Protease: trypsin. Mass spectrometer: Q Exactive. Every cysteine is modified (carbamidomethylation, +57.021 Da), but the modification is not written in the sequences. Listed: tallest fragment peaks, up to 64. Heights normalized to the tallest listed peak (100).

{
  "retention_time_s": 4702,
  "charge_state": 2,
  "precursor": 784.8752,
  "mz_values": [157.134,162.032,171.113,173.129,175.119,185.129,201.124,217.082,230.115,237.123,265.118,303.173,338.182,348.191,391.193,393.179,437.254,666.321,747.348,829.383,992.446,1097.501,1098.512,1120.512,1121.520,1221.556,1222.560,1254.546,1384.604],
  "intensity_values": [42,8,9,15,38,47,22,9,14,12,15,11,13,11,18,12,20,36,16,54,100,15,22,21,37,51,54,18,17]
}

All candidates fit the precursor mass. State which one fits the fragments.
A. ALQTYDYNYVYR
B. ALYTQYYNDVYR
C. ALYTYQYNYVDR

Option B.

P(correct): 99%
Identified fragments:
* 175.119 = y1
* 338.182 = y2
* 437.254 = y3
* 666.321 = y5
* 829.383 = y6
* 992.446 = y7
* 1120.512 = y8
* 1221.556 = y9
* 1384.604 = y10
* 185.129 = b2
* 348.191 = b3
* 157.134 = a2
* 230.115 = internal TQ
* 237.123 = internal YT-28
* 265.118 = internal YT
* 393.179 = internal YTQ
* 1222.560 = y9 M+1